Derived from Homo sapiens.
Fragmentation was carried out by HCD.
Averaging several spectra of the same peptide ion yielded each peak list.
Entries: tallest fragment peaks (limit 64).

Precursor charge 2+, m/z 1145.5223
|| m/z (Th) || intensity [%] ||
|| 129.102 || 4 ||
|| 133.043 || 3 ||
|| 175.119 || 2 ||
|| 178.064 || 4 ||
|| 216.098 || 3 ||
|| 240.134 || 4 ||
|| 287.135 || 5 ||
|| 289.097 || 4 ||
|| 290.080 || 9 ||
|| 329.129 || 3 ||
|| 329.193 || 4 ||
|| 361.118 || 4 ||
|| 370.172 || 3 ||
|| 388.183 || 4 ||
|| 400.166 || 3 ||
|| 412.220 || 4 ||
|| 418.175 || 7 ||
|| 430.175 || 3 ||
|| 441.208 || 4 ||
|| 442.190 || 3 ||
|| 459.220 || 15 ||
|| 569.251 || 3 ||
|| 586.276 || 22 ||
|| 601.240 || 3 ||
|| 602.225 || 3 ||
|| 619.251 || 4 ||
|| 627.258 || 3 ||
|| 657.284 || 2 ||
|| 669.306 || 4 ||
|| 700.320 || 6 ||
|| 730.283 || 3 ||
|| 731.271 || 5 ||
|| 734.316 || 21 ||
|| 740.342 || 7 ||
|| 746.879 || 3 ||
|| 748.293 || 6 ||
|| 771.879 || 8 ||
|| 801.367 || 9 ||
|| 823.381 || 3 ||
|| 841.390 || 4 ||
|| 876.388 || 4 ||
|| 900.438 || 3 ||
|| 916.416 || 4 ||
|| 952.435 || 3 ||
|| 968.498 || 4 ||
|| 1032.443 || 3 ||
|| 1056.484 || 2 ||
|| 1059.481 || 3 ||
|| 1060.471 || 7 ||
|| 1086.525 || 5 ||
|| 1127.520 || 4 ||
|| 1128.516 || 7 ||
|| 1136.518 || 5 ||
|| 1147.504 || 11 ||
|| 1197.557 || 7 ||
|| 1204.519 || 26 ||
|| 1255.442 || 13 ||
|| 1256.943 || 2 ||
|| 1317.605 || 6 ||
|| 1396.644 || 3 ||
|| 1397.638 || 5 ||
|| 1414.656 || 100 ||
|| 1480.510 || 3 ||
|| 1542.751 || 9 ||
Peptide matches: {"ATTNAC[Carbamidomethyl]EKPIGSC[Carbamidomethyl]VTNPC[Carbamidomethyl]GPR": "almost certain, 99%"}
Monoisotopic mass: 2289.0300 Da; Intensity explained: 74%; Backbone bonds with an ion: 16 of 20; Source protein: Keratin, type I cuticular Ha3-II (KRT33B, Q14525); Position in protein: 373-393; Protein's organism: Homo sapiens
Matched peaks: y13 1414.656 | y11 1204.519 | y5 586.276 | b5 459.220 | y10 1147.504 | y7 801.367 | y14 1542.751 | internal C[Carbamidomethyl]E 290.080 | y14++ 771.879 | internal C[Carbamidomethyl]EK 418.175 | y9 1060.471 | b7 748.293 | y12 1317.605 | y6 700.320 | y13-NH3 1397.638 | parent-H2O++ 1136.518 | internal TNA 287.135 | b10 1086.525 | b7-NH3 731.271 | b8 876.388 | b4 388.183 | y16++ 916.416 | internal VTNP 412.220 | b5-H2O 441.208 | b6 619.251 | internal AC[Carbamidomethyl]E 361.118 | y3 329.193 | y5-NH3 569.251 | immonium C(cam) 133.043 | internal C[Carbamidomethyl]EK-H2O 400.166 | y13-H2O 1396.644 | b6-H2O 601.240 | b7-H2O 730.283 | b6-NH3 602.225 | internal TN 216.098 | b4-H2O 370.172 | y19++ 1059.481 | b5-NH3 442.190 | y8 900.438 | y1 175.119